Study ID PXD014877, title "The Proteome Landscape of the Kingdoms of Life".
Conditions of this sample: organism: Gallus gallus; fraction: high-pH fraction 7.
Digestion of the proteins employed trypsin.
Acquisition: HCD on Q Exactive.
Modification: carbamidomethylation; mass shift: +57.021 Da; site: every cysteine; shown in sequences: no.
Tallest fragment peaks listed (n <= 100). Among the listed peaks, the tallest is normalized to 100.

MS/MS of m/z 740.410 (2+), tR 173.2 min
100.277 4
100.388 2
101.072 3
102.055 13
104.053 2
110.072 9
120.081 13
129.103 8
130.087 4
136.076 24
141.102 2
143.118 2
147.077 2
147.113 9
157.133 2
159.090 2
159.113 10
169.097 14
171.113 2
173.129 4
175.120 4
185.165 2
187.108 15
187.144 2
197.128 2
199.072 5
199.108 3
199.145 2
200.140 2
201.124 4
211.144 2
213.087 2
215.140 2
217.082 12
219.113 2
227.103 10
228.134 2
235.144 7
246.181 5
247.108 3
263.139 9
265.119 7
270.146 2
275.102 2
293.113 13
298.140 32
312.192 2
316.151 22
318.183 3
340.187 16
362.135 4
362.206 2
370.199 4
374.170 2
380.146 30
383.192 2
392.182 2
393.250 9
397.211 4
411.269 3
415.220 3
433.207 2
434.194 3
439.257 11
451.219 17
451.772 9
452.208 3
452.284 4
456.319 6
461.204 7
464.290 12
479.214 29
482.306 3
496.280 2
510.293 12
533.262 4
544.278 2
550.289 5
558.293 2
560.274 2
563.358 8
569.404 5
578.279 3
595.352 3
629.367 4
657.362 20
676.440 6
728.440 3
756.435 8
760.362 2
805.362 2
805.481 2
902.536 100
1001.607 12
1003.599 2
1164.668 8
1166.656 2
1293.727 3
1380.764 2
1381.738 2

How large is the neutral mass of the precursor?
Using (m/z − 1.00728) × 2, the mass is 1478.805 Da.

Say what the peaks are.
902.536 is y8; 298.140 is b3-18; 380.146 is int SEY; 479.214 is b4; 136.076 is imm Y; 316.151 is b3; 657.362 is int PEIVAF; 451.219 is a4; 340.187 is int PEI; 187.108 is b2; 169.097 is b2-18; 102.055 is imm E; 293.113 is int EY; 120.081 is imm F; 1001.607 is y9; 510.293 is int PEIVA; 217.082 is int SE; 464.290 is y4; 439.257 is int VPEI; 227.103 is int PE; 159.113 is a2; 451.772 is y8^2+; 147.113 is y1; 393.250 is y3; 263.139 is int YV; 129.103 is y1-18; 1164.668 is y10; 563.358 is y5; 235.144 is int YV-28; 461.204 is b4-18; 265.119 is int EY-28; 676.440 is y6; 199.072 is int SE-18; 246.181 is y2; 550.289 is a5; 362.135 is int SEY-18; 130.087 is y1-17; 318.183 is int VAF; 578.279 is b5; 199.108 is int PE-28; 374.170 is int EYV-18; 392.182 is int EYV; 560.274 is b5-18; 197.128 is int VP; 275.102 is int EY-18; 171.113 is int VA; 143.118 is int VA-28; 805.481 is y7; 219.113 is int AF

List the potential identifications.
VSEYVPEIVAFVK
Certainty: 99%

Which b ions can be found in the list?
b2, b3, b4 and b5.

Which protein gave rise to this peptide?
Cysteine--tRNA ligase, cytoplasmic (CARS1, Q5F408, Gallus gallus), residues 241 to 253; it is shared, with other genes numbering 1.

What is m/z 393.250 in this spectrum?
The annotation at m/z 393.250 is y3, which stands for the last 3 residues (FVK), charge 1+.

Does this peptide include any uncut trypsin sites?
There are none.